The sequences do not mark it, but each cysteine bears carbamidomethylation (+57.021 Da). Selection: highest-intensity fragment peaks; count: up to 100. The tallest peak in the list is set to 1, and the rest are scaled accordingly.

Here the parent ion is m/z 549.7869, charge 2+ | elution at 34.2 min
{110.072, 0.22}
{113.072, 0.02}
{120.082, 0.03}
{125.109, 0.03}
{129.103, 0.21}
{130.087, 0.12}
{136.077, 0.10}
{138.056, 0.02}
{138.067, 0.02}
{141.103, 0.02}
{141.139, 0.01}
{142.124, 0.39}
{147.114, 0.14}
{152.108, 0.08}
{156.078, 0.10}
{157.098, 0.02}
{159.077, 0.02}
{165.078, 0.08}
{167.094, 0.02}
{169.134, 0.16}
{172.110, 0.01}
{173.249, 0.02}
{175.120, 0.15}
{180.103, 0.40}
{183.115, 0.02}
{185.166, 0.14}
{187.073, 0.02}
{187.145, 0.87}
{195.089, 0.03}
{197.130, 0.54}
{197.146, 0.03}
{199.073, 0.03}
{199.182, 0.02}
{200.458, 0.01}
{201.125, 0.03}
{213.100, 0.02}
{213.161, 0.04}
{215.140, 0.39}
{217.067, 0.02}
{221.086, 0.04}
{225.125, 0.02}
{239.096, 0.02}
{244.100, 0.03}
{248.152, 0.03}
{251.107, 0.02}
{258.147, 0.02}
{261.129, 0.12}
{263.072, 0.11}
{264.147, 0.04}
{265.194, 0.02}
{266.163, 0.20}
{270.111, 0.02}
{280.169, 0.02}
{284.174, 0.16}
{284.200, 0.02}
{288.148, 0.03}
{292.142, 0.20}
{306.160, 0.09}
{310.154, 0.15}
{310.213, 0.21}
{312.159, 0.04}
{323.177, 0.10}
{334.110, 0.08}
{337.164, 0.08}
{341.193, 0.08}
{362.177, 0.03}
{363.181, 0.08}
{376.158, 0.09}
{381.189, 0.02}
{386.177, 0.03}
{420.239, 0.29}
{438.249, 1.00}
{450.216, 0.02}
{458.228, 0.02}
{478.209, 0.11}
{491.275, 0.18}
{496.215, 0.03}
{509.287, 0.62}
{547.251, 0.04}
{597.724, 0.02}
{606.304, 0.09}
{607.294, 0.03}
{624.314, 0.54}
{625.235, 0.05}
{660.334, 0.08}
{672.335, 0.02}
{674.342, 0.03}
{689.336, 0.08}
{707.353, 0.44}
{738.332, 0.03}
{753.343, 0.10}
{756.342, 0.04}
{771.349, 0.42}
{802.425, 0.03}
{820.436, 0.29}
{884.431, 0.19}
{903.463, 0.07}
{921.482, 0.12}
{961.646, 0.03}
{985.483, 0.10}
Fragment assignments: 147.114 y(1) +K, 284.174 y(2) +H, 341.193 y(3) +G, 438.249 y(4) +P, 509.287 y(5) +A, 624.314 y(6) +D, 771.349 y(7) +M[Oxidation], 386.177 y(7)++, 884.431 y(8) +L, 985.483 y(9) +T, 215.140 b(2) +IT, 129.103 y(1)-H2O, 130.087 y(1)-NH3, 266.163 y(2)-H2O, 420.239 y(4)-H2O, 606.304 y(6)-H2O, 707.353 y(7)-CH4SO, 753.343 y(7)-H2O, 820.436 y(8)-CH4SO, 921.482 y(9)-CH4SO, 197.130 b(2)-H2O, 310.213 b(3)-H2O, 187.145 a(2), 159.077 internal DA-CO, 167.094 internal GH-CO, 187.073 internal DA, 195.089 internal GH, 261.129 internal LM[Oxidation], 263.072 internal M[Oxidation]D, 292.142 internal PGH, 334.110 internal M[Oxidation]DA, 362.177 internal TLM[Oxidation], 363.181 internal APGH, 376.158 internal LM[Oxidation]D, 110.072 H immonium
Rank 1: ITLM[Oxidation]DAPGHK
Reliability: 99%
Theoretical neutral mass: 1097.5539 Da; Precursor mass error: +4.8 ppm; Matched intensity: 69%; Backbone bonds with an ion: 9 of 9; From protein: HBS1-like protein (HBS1L, Q9Y450); Protein positions: 340-349; Precursor neutral mass: 1097.559 Da; Residues the ladder does not order: none

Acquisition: Derived from Homo sapiens. The data were collected using HCD fragmentation.